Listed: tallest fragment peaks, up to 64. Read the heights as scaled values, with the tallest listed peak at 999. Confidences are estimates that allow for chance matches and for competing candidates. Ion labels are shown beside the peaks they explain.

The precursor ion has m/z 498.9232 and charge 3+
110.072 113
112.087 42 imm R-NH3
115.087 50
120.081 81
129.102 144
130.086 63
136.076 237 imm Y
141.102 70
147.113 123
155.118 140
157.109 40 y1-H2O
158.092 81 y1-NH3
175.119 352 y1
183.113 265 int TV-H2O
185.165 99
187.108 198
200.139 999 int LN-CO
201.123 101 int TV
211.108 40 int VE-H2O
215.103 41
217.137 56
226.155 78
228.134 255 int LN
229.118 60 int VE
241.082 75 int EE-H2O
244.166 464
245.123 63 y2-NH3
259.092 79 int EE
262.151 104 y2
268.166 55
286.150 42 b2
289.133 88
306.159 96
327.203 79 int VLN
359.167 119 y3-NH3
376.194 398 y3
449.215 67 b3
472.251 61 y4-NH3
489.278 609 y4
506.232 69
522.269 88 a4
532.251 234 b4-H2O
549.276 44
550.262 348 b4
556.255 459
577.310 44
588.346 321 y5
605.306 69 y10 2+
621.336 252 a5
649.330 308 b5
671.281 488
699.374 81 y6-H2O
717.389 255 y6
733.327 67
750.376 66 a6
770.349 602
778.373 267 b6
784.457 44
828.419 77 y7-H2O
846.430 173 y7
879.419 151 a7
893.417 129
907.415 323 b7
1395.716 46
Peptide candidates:
  REYTVEEVLNSR, probability 99%
Mods: none; Chemical formula: C63H103N19O23; Mass error: +0.2 ppm; Explained intensity: 65%; Observed mass: 1493.748 Da; Order not shown by the fragments: R1-E2

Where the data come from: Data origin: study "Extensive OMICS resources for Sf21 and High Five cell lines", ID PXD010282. Organisms in this study: Spodoptera frugiperda and Trichoplusia ni. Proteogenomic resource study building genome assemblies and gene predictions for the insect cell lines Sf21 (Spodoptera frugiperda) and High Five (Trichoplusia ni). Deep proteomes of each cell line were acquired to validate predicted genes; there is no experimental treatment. Conditions of this sample: strain: Sf21; material: cells; extract: tryptic peptides, high pH reversed-phase prefractionated; method: MaxQuant Andromeda peak list, HCD FTMS. The proteins were cleaved with trypsin. Charge deconvolution was applied to those fragments whose charge was readable.